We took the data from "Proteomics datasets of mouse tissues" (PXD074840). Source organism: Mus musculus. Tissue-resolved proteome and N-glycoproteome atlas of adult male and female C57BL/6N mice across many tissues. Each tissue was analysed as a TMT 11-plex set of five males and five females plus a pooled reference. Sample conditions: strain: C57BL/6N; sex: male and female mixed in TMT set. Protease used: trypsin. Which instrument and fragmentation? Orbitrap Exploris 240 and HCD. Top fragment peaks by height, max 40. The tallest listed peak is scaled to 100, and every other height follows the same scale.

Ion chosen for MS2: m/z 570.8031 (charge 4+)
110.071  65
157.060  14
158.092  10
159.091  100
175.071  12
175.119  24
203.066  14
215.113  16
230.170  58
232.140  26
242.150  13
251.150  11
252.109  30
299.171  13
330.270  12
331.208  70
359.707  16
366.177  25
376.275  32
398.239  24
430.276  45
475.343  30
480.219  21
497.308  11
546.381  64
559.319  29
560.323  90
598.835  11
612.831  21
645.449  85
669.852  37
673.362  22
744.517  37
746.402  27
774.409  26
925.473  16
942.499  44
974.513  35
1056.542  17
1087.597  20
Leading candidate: SDK[+229.1629]WIDIHNPATNEVVGR - confident, 99%
PTMs: a TMT 6/10/11-plex tag on K3
Intensity explained: 72%
Bond coverage: 14 of 17
Protein: Methylmalonate-semialdehyde/malonate-semialdehyde dehydrogenase [acylating], mitochondrial (Aldh6a1, Q9EQ20)
Organism: Mus musculus
Measured neutral mass: 2279.183 Da
Stretches of unproven order: S1-D2, I5-D6, P10-A11
Peak identities:
110.071  65 "Imm-H"
157.060  14 "?"
158.092  10 "y1-NH3"
159.091  100 "Imm-W"
175.071  12 "a2"
175.119  24 "y1"
203.066  14 "b2"
215.113  16 "y2-NH3"
230.170  58 "cleaved tag"
232.140  26 "y2"
242.150  13 "?"
251.150  11 "internal IH"
252.109  30 "internal HN"
299.171  13 "?"
330.270  12 "?"
331.208  70 "y3"
359.707  16 "?"
366.177  25 "internal DIH"
376.275  32 "?"
398.239  24 "?"
430.276  45 "y4"
475.343  30 "?"
480.219  21 "internal DIHN"
497.308  11 "?"
546.381  64 "?"
559.319  29 "y5"
560.323  90 "b3"
598.835  11 "?"
612.831  21 "b8²⁺"
645.449  85 "?"
669.852  37 "b9²⁺"
673.362  22 "y6"
744.517  37 "?"
746.402  27 "b4"
774.409  26 "y7"
925.473  16 "y9-NH3"
942.499  44 "y9"
974.513  35 "b6"
1056.542  17 "y10"
1087.597  20 "b7"